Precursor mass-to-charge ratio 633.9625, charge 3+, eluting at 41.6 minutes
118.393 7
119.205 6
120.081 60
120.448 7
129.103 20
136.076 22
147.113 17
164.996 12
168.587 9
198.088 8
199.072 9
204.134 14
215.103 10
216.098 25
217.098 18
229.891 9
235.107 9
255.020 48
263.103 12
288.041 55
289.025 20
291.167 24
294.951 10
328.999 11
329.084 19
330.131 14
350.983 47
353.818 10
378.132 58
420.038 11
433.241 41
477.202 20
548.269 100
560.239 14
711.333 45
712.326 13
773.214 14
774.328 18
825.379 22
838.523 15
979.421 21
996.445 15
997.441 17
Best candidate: FDDVVTNLGNNYDAASGK
Confidence: very high, 99%
PTMs: none | Molecular formula: C81H122N22O31 | Theoretical neutral mass: 1898.8646 Da | Precursor mass error: +0.5 ppm | Explained intensity: 62% | Bonds covered: 11 of 17 | From protein: C1q-related factor (C1QL1, O75973) | Position in protein: 148-165 | Neutral mass: 1898.866 Da | Stretches of unproven order: F1-D2, V5-L8, G9-N10
Fragment assignments:
* 548.269 = y6+
* 120.081 = imm(F)
* 378.132 = b3+
* 711.333 = y7+
* 433.241 = y5+
* 216.098 = int(TN)
* 291.167 = y3+
* 136.076 = imm(Y)
* 825.379 = y8+
* 979.421 = y10-NH3+
* 129.103 = y1-H2O+
* 477.202 = b4+
* 774.328 = b7-NH3+
* 997.441 = y10+ isotope
* 147.113 = y1+
* 996.445 = y10+
* 330.131 = int(DDV)
* 204.134 = y2+
* 263.103 = b2+
* 215.103 = int(DV)
* 235.107 = a2+
* 198.088 = int(TN-H2O)

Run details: Taxon: Homo sapiens. Protease used: trypsin. Fragmentation used: HCD.